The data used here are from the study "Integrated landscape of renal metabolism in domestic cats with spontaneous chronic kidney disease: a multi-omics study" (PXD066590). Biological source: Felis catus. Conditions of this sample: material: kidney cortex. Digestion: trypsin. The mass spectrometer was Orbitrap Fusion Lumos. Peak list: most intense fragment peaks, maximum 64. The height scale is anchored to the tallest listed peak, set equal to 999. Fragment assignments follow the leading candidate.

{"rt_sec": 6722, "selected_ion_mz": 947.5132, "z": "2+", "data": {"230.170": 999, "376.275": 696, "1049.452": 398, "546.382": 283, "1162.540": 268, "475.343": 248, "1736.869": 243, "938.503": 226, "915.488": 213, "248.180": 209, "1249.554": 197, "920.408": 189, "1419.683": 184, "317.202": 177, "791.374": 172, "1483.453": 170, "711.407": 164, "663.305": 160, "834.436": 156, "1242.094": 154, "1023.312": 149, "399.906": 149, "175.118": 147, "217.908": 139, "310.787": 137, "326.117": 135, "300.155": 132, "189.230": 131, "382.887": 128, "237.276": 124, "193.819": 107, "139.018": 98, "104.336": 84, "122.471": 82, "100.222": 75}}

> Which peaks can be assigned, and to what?
y(1) +K[+229.1629] (376.275), y(2) +V (475.343), y(3) +A (546.382), b(1) +[+229.1629]-S (317.202), b(3) +WC[+57.0215] (663.305), b(4) +Q (791.374), b(5) +E (920.408), b(6) +E (1049.452), b(7) +L (1162.540), b(8) +S (1249.554), b(10) +VA (1419.683), p-H2O^2 (938.503), whole tag (230.170)

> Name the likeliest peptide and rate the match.
#1 [+229.1629]-SWC[+57.0215]QEELSVAVK[+229.1629]	0.99

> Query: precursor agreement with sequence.
The theoretical value, m/z 947.5109, yields a relative error of +2.5 ppm.

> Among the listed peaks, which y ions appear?
y1, y2 and y3.